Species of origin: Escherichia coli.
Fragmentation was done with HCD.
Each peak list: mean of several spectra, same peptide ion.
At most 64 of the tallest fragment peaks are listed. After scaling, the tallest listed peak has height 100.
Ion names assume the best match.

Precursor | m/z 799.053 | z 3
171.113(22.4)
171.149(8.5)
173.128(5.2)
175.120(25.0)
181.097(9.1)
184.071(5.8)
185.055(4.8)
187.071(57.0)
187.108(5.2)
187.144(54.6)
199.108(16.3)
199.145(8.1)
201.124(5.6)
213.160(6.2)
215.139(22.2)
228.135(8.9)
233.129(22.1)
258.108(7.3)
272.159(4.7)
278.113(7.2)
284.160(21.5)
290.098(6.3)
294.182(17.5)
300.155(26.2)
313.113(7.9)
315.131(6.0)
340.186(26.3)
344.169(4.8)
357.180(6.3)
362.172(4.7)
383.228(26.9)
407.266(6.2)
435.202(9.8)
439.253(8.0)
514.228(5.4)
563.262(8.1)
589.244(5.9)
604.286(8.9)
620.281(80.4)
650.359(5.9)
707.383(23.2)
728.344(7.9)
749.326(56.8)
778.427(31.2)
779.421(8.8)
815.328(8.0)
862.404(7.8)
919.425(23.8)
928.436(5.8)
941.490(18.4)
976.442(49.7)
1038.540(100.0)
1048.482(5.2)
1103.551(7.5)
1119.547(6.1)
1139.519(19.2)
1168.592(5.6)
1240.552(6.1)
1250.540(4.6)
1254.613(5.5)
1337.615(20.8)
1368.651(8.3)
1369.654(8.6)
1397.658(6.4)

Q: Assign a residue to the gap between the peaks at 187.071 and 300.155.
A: The spacing comes out at 113.084. That corresponds to leucine or isoleucine (L/I), residue mass 113.084.

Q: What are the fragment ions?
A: b2+ at 187.071, a3+ at 272.159, SDS internal at 290.098, y2+ at 294.182, b3+ at 300.155, PEL internal at 340.186, y3+ at 407.266, PELV internal at 439.253, b6+ at 589.244, y5+ at 650.359, y6+ at 707.383, y7+ at 778.427, y7+ isotope at 779.421, b8+ at 815.328, b9+ at 928.436, y8+ at 941.490, y9+ at 1038.540, y19++ at 1048.482, y11+ at 1254.613, y12+ at 1368.651, y12+ isotope at 1369.654

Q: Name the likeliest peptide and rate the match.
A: DALSDSPELVNSEPYAGGWIFK
Certainty: near certain, 99%

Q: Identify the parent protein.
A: Glycine cleavage system H protein (gcvH, P0A6T9), residues 83 to 104.